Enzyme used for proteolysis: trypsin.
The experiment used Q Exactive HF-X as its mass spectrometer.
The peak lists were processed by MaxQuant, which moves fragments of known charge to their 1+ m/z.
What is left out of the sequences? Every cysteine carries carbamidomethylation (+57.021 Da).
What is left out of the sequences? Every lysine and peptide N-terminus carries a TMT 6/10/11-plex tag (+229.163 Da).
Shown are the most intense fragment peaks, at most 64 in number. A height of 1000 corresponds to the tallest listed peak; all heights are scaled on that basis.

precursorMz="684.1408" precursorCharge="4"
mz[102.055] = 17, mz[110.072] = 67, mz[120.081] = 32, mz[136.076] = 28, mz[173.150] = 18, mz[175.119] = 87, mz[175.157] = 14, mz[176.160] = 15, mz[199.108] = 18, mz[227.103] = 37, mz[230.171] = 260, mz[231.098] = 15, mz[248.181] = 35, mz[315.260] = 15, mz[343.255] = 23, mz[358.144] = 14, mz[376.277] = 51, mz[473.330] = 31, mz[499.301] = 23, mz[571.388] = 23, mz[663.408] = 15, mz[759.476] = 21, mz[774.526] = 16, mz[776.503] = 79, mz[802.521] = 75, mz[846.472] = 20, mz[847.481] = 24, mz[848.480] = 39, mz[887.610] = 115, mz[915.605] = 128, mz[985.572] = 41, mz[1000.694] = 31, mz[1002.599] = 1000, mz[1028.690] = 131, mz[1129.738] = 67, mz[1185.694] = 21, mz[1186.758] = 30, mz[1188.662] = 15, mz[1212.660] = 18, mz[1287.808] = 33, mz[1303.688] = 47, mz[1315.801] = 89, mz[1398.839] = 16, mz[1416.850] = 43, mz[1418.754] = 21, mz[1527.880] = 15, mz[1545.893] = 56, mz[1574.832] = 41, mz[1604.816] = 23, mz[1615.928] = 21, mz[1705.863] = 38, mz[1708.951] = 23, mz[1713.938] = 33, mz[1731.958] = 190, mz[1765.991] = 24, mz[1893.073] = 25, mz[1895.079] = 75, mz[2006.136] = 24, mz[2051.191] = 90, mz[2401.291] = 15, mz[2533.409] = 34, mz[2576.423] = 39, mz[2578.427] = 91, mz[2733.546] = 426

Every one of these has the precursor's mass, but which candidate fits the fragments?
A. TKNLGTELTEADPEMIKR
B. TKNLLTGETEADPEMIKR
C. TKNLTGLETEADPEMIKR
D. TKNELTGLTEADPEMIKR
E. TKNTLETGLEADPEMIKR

Option B. Matched b and y ion counts: 11 for A, 16 for B, 12 for C, 10 for D and 8 for E.

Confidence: confident, 99%
Annotation: y1 +R at 175.119, y4 +MIK at 776.503, y6 +PE at 1002.599, y8 +AD at 1188.662, y10 +TE at 1418.754, y12 +GE at 1604.816, y13 +T at 1705.863, b3 +TKN at 802.521, b4 +L at 915.605, b5 +L at 1028.690, b6 +T at 1129.738, b7 +G at 1186.758, b8 +E at 1315.801, b9 +T at 1416.850, b10 +E at 1545.893, b12 +AD at 1731.958, y4-NH3 at 759.476, y6-NH3 at 985.572, b9-H2O at 1398.839, b10-H2O at 1527.880, b12-H2O at 1713.938, a3 at 774.526, a4 at 887.610, a5 at 1000.694, a8 at 1287.808, p at 2733.546, int(PE-CO) at 199.108, int(PE) at 227.103, int(ET) at 231.098, int(PEM) at 358.144, imm(E) at 102.055, intact tag at 230.171